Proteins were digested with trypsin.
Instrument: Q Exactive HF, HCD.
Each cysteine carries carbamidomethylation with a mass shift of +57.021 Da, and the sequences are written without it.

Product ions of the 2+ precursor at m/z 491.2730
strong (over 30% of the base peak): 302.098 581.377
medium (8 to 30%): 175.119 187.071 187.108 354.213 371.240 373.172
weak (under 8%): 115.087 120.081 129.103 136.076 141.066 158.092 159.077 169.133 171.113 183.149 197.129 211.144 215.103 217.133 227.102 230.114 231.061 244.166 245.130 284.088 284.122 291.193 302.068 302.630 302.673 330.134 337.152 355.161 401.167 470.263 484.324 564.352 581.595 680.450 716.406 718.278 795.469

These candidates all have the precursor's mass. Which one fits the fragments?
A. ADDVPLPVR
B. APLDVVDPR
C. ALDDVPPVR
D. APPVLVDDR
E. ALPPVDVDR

A, that is, ADDVPLPVR.

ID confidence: confident, 99%
Peak annotations:
158.092 y1-NH3
159.077 a2
169.133 internal-VP-CO
175.119 y1
183.149 internal-PL-CO
187.071 b2
187.108 internal-DV-CO
197.129 internal-VP
211.144 internal-PL
215.103 internal-DV
231.061 internal-DD
284.088 b3-H2O
291.193 y5++
302.098 b3
354.213 y3-NH3
371.240 y3
373.172 a4
401.167 b4
484.324 y4
564.352 y5-NH3
581.377 y5
680.450 y6
795.469 y7